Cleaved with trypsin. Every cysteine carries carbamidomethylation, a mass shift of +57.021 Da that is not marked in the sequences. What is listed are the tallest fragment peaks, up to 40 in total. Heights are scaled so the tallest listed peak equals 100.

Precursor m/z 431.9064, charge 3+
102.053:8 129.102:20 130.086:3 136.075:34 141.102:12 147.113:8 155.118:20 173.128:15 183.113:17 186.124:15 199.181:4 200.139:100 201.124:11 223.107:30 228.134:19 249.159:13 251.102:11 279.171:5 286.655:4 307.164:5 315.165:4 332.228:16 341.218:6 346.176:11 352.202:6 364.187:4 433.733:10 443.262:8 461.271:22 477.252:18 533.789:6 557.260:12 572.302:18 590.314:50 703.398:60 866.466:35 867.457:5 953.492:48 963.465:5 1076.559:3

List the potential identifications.
NILSYIEEGKK, 99%

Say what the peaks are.
147.113 [y1+]; 332.228 [y3+]; 461.271 [y4+]; 590.314 [y5+]; 703.398 [y6+]; 352.202 [y6++]; 866.466 [y7+]; 433.733 [y7++]; 953.492 [y8+]; 477.252 [y8++]; 533.789 [y9++]; 228.134 [b2+]; 341.218 [b3+]; 129.102 [y1-H2O+]; 130.086 [y1-NH3+]; 443.262 [y4-H2O+]; 572.302 [y5-H2O+]; 286.655 [y5-H2O++]; 200.139 [a2+]; 173.128 [int. LS-CO]; 183.113 [int. LS-H2O]; 186.124 [int. GK]; 201.124 [int. LS]; 223.107 [int. SY-CO]; 251.102 [int. SY]; 315.165 [int. EGK]; 346.176 [int. LSY-H2O]; 364.187 [int. LSY]; 136.075 [imm. Y]

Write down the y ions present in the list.
y1, y3, y4, y5, y6, y7, y8 and y9.

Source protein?
aldehyde dehydrogenase (NAD(+)) (SMACR_03900, A0A8S8ZNS5), residues 341 to 351.